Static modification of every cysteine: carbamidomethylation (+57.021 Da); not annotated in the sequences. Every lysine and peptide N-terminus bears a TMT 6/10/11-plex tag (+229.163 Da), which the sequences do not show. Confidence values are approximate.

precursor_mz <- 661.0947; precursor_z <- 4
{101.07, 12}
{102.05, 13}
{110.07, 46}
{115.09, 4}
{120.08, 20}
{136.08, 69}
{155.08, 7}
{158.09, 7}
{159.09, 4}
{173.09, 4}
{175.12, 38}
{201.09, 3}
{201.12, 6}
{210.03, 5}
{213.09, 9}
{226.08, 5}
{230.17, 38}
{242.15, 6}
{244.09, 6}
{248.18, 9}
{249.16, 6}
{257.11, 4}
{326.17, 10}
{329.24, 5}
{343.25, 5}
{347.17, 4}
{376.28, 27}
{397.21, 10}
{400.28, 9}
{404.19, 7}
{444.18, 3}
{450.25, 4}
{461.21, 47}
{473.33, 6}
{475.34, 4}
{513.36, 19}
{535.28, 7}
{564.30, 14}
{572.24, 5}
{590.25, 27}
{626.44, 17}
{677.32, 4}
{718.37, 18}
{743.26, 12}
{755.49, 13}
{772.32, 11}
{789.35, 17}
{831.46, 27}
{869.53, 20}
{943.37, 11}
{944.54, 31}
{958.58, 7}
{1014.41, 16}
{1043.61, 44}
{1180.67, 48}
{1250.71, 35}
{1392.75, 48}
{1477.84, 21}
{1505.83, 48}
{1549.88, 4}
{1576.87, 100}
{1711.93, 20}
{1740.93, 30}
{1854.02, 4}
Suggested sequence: GYNPGLLVHPDLAYLQAEGGGDR [high, 99%]
Modifications: only the fixed ones | Chemical formula: C115[13C]4H182N31[15N]O36 | Calculated monoisotopic mass: 2640.3499 Da | Precursor error: -0.1 ppm | Explained intensity: 71% | Measured neutral mass: 2640.350 Da | Residues the ladder does not order: G1-Y2, P4-G5, P10-D11, Y14-L15, Q16-A17, G21-D22
Annotated peaks:
imm Q 101.07
imm E 102.05
imm H 110.07
imm Y 136.08
int PG 155.08
y1-NH3 158.09
int AE-CO 173.09
y1 175.12
int AE 201.09
int PD 213.09
int EGG-H2O 226.08
cleaved tag 230.17
int LQ 242.15
int EGG 244.09
int PDL 326.17
y3 347.17
int PDLA 397.21
y4 404.19
y5-NH3 444.18
b2 450.25
y5 461.21
b3 564.30
y6-H2O 572.24
y6 590.25
b5 718.37
y8-NH3 772.32
y8 789.35
b6 831.46
b7 944.54
b8 1043.61
b9 1180.67
b11 1392.75
a12 1477.84
b12 1505.83
b13 1576.87

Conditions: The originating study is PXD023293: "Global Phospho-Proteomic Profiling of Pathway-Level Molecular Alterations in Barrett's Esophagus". Origin (species): Homo sapiens. Sample details: material: esophageal biopsy; multiplexed: Barrett's esophagus, paired adjacent normal and non-Barrett's control biopsies. Protease for the digest: trypsin. MS instrument: Q Exactive HF-X. Fragments with a clear isotope pattern were recalculated as singly charged ions.